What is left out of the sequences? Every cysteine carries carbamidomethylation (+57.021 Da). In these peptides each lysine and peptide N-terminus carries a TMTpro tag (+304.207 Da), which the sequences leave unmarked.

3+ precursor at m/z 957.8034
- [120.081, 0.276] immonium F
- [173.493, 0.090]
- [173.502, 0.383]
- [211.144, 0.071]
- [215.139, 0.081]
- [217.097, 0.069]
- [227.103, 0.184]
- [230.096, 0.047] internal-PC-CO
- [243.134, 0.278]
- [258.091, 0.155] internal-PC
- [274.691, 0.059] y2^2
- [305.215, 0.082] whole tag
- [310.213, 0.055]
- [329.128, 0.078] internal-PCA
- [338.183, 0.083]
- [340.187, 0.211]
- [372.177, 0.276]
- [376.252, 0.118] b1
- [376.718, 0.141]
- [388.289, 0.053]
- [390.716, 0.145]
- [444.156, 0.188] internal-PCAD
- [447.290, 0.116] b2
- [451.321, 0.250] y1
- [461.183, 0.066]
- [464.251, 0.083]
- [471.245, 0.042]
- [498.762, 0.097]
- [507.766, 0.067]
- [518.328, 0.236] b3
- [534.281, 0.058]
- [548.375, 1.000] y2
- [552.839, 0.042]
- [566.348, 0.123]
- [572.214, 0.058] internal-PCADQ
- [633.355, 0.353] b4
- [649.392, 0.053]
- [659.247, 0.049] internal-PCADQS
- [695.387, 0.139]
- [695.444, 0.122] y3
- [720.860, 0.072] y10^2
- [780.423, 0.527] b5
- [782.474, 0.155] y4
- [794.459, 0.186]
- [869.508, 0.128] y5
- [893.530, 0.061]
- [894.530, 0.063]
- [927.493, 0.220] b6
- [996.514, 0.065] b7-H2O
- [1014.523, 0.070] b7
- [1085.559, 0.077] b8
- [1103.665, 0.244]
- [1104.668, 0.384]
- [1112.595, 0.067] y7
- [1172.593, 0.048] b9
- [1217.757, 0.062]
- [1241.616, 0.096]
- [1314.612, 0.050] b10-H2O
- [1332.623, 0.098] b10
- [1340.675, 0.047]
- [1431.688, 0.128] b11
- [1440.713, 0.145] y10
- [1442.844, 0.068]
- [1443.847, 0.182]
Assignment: AAAN(deam)FFSASCVPCADQSSFPK (0.99)
Chemical formula: C114[13C]14H193N27[15N]4O39S2
Cleavages seen: 17 of 20
Protein: Serotransferrin (TF, Q29443)
Precursor neutral mass: 2870.388 Da
Residues the ladder does not order: P12-A14, D15-Q16

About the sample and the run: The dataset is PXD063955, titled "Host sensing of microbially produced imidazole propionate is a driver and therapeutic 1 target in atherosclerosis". The sample material stems from Mus musculus. Digestion of the proteins employed trypsin. How were the spectra acquired? On Orbitrap Fusion, using HCD.